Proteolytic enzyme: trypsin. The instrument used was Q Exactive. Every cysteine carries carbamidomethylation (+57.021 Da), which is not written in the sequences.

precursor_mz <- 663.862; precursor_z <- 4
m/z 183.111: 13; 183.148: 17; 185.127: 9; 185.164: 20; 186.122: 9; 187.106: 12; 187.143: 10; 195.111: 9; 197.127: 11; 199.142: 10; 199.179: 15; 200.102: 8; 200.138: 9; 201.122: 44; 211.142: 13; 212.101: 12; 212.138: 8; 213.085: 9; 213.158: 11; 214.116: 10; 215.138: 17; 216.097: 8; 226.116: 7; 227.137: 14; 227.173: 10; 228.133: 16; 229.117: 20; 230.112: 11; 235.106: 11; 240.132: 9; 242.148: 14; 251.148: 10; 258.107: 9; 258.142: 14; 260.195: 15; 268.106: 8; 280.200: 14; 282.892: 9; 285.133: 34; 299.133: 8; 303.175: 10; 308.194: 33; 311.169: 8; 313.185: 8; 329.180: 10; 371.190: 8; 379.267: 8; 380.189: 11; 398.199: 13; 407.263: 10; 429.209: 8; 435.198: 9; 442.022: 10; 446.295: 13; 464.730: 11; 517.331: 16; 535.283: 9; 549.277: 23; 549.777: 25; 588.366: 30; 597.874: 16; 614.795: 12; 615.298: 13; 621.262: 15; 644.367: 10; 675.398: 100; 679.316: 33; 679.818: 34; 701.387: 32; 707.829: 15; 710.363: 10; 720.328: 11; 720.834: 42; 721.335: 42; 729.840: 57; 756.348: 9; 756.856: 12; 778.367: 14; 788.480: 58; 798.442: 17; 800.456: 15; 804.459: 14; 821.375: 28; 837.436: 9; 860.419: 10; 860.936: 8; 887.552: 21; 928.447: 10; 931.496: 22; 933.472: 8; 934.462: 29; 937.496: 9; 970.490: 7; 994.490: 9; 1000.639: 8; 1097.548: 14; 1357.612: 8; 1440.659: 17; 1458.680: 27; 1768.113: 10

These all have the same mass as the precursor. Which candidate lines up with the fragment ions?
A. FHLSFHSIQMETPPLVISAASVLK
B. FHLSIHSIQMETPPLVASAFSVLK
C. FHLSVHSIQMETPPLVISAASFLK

Answer: A (FHLSFHSIQMETPPLVISAASVLK). Matching the b and y ions to the spectrum gives 18 for A, 3 for B and 3 for C.

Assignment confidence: 99%
What each peak is:
y7: 675.40
y8: 788.48
b12²⁺: 729.84
b12-NH3²⁺: 721.34
b12-H2O²⁺: 720.83
b2: 285.13
b11²⁺ iso1: 679.82
internal-PPL: 308.19
b11²⁺: 679.32
y6: 588.37
b12: 1458.68
b9²⁺ iso1: 549.78
b9²⁺: 549.28
y9: 887.55
b12-H2O: 1440.66
y4-NH3²⁺: 215.14
y12²⁺: 597.87
y5: 517.33
y2: 260.20
internal-ASV: 258.14
b13²⁺: 778.37
b9: 1097.55
b10²⁺ iso1: 615.30
y4: 446.30
b10²⁺: 614.80
internal-SAA-H2O: 212.10
internal-SAA: 230.11
internal-PPLV: 407.26
internal-SIQ: 329.18
internal-ASV-H2O: 240.13
internal-SIQ-H2O: 311.17
b11: 1357.61
y10: 1000.64